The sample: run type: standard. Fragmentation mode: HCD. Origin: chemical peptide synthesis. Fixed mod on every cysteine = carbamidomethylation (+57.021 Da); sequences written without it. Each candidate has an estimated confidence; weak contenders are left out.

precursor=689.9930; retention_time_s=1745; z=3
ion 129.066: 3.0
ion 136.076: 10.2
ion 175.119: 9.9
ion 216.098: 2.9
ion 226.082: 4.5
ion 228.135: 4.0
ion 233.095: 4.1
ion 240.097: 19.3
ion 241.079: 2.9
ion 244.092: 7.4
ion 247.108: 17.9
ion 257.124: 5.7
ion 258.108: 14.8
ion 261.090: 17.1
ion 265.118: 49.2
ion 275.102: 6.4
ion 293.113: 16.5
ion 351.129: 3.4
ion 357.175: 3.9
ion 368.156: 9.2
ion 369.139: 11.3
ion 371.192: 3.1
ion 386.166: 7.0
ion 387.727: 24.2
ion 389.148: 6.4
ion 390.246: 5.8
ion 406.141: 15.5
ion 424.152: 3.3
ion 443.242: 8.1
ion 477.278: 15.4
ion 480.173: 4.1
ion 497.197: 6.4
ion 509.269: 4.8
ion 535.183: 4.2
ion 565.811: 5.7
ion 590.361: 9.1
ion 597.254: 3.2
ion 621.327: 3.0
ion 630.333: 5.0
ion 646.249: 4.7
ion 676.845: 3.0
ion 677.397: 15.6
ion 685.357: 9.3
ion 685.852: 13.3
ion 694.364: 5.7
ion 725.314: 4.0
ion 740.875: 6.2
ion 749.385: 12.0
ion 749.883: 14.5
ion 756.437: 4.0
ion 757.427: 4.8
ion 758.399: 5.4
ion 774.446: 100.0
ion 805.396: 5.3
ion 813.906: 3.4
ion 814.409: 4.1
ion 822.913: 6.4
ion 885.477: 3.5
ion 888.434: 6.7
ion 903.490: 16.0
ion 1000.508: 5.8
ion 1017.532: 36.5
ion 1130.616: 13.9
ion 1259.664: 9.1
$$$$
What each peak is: y(7) at 774.446; a(2) at 265.118; y(9) at 1017.532; y(7) 2+ at 387.727; internal EQ-H2O at 240.097; internal ME at 261.090; b(2) at 293.113; y(8) at 903.490; y(6) at 677.397; b(3)-H2O at 406.141; y(4) at 477.278; internal EQ at 258.108; y(13)-NH3 2+ at 749.883; y(10) at 1130.616; y(12)-NH3 2+ at 685.852; y(13)-H2O 2+ at 749.385; imm Y at 136.076; y(1) at 175.119; y(12)-H2O 2+ at 685.357; internal EQQ-H2O at 368.156; y(5) at 590.361; y(11) at 1259.664; y(8)-H2O 2+ at 443.242; internal NE at 244.092; internal EQQ at 386.166; y(15) 2+ at 888.434; internal MEQ at 389.148; b(2)-H2O at 275.102; y(14) 2+ at 822.913; y(9)-NH3 at 1000.508; y(3) at 390.246; y(12) 2+ at 694.364; y(10) 2+ at 565.811; internal QQ at 257.124; y(11) 2+ at 630.333; y(7)-NH3 at 757.427; y(9) 2+ at 509.269; internal NE-H2O at 226.082; b(4)-H2O at 535.183; internal ME-CO at 233.095; y(14)-H2O 2+ isotope at 814.409; y(7)-H2O at 756.437; internal IN at 228.135; internal EIN at 357.175; y(8)-H2O at 885.477; y(14)-H2O 2+ at 813.906; b(3) at 424.152; internal QEI at 371.192; y(11)-H2O 2+ at 621.327; internal NE-CO at 216.098
Top hit: EYMEQQEINEPSLSSKR
Probability: 99%
Not ruled out: none
Mods: none; Chemical formula: C86H138N24O33S; Theoretical neutral mass: 2066.9579 Da; Measured neutral mass: 2066.957 Da; Residues whose order the peaks leave open: E1-Y2, E4-Q5, S15-K16